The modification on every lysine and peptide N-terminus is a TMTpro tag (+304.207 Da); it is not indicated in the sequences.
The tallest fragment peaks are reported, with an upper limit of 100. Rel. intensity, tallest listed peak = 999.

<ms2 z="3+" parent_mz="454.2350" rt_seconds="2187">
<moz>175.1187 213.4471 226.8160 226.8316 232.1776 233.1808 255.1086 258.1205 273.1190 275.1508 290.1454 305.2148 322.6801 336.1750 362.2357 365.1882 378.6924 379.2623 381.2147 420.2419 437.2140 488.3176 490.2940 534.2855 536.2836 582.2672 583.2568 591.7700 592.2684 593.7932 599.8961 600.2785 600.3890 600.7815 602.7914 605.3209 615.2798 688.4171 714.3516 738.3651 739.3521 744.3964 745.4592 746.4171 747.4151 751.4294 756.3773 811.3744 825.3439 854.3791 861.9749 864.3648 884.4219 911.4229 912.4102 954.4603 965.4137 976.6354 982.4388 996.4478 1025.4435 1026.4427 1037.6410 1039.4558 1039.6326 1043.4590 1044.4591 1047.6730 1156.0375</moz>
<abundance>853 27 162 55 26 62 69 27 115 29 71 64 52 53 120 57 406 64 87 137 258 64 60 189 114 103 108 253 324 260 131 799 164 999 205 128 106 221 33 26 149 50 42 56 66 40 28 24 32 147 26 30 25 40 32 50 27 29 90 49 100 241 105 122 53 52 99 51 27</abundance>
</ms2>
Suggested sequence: GQDRYFDR
How sure: 0.99
Modifications: only the fixed ones
Formula: C53[13C]7H90N16[15N]2O18
Precursor error: -1.8 ppm
Share of listed intensity explained: 44%
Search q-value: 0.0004
Annotated peaks: y_1 at 175.1187, y_2 at 290.1454, y_3 at 437.2140, y_4 at 600.2785, y_5 at 756.3773, y_5++ at 378.6924, b_1 at 362.2357, b_2 at 490.2940, b_3 at 605.3209, b_4++ at 381.2147, b_6++ at 536.2836, b_7++ at 593.7932, y_2-NH3 at 273.1190, y_4-H2O at 582.2672, y_5-H2O at 738.3651, y_5-NH3 at 739.3521, y_6-NH3 at 854.3791, y_7-NH3 at 982.4388, b_4-NH3 at 744.3964, cleaved tag at 305.2148

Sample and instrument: Proteins were subjected to digestion with trypsin. The mass spectrometer was Orbitrap Fusion Lumos.